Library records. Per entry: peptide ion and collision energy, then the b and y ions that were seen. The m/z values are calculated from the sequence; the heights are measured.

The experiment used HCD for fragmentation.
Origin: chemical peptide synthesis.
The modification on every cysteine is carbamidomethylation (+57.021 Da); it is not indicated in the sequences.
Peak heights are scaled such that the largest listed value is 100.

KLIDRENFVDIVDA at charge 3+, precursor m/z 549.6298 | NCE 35
205.082 50 y2
242.186 2 b2
304.150 1 y3
355.270 2 b3
435.246 3 b7^2
470.297 2 b4
508.780 11 b8^2
558.314 9 b9^2
615.828 100 b10^2
672.370 13 b11^2
721.904 1 b12^2
779.417 1 b13^2
869.484 2 b7
1016.552 2 b8
1115.621 2 b9
1230.648 12 b10
1343.732 1 b11

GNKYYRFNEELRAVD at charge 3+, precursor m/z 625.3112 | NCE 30
134.045 6 y1
172.072 5 b2
233.113 1 y2
300.167 2 b3
463.230 6 b4
573.336 7 y5
624.820 35 y10^2
702.378 6 y6
706.352 61 y11^2
707.841 2 b11^2
787.884 100 y12^2
831.421 3 y7
851.931 26 y13^2
1092.532 3 y9

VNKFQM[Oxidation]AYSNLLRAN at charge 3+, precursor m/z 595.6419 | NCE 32
133.061 9 y1
204.098 4 y2
214.119 14 b2
293.687 3 y5^2
309.174 1 b5^2
342.214 2 b3
360.199 19 y3
382.692 11 b6^2
418.210 9 b7^2
473.283 72 y4
489.282 5 b4
499.742 2 b8^2
543.258 3 b9^2
586.367 33 y5
617.341 6 b5
656.821 2 b11^2
700.410 45 y6
764.376 8 b6
786.404 10 y13^2
787.442 100 y7
791.414 3 b13^2
835.413 28 b7
843.425 15 y14^2
950.505 31 y8
998.476 3 b8
1021.543 11 y9
1085.508 2 b9
1168.578 2 y10
1199.551 2 b10
1296.636 2 y11
1443.705 3 y12

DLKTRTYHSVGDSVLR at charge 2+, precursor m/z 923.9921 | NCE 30
175.119 18 y1
288.203 2 y2
387.271 1 y3
474.303 58 y4
614.362 4 b5
646.352 2 y6
687.344 3 b12^2
695.365 2 y12^2
715.410 1 b6
730.860 5 b13^2
745.420 2 y7
745.889 3 y13^2
780.394 4 b14^2
809.937 3 y14^2
832.452 5 y8
836.936 6 b15^2
866.479 100 y15^2
878.473 2 b7
969.511 5 y9
1015.532 3 b8
1132.575 4 y10
1201.632 2 b10
1233.622 7 y11
1373.681 26 b12
1672.865 4 b15

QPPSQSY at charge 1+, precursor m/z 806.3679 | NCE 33
226.119 9 b2
323.171 2 b3
410.203 9 b4
538.262 5 b5
581.257 13 y5
625.294 4 b6
678.309 100 y6

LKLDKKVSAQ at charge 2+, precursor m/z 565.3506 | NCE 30
147.076 93 y1
218.114 14 y2
242.186 41 b2
305.146 11 y3
355.270 16 b3
444.761 24 y8^2
470.297 12 b4
492.316 15 b9^2
508.809 60 y9^2
532.309 14 y5
660.404 24 y6
726.487 4 b6
775.431 49 y7
825.556 12 b7
888.515 100 y8
912.588 5 b8
983.625 21 b9

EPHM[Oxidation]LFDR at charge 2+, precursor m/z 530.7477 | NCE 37
175.119 94 y1
290.146 19 y2
364.162 6 b3
417.700 55 y6^2
437.214 42 y3
466.226 11 y7^2
550.298 100 y4
697.334 36 y5
834.393 11 y6

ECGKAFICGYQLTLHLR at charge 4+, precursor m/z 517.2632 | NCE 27
175.119 9 y1
269.677 2 y4^2
288.203 7 y2
290.081 2 b2
320.200 4 y5^2
376.742 3 y6^2
420.889 30 y10^3
425.262 15 y3
440.772 8 y7^2
458.583 4 y11^3
522.303 13 y8^2
538.346 13 y4
550.814 62 y9^2
592.991 31 y15^3
630.830 100 y10^2
639.394 29 y5
646.334 7 y16^3
687.372 13 y11^2
693.302 6 b6
752.478 23 y6
796.424 2 y13^2
880.536 7 y7
1043.600 3 y8

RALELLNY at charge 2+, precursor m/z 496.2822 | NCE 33
182.081 31 y1
296.124 13 y2
341.230 4 b3
470.272 50 b4
583.356 100 b5
696.440 53 b6
810.483 35 b7

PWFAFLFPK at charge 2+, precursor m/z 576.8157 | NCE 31
147.113 13 y1
244.166 98 y2
284.139 81 b2
391.234 28 y3
431.208 20 b3
502.245 6 b4
504.318 5 y4
649.313 15 b5
651.386 16 y5
722.424 41 y6
762.397 19 b6
869.492 100 y7
909.466 4 b7
1055.571 43 y8

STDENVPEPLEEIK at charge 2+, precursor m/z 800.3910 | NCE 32
147.113 10 y1
189.087 5 b2
260.197 3 y2
304.114 6 b3
389.239 4 y3
433.157 5 b4
477.761 1 y8^2
518.282 6 y4
547.199 8 b5
631.366 1 y5
646.268 14 b6
728.419 41 y6
857.461 3 y7
954.514 100 y8
1053.583 8 y9
1167.626 6 y10
1296.668 2 y11
1411.695 2 y12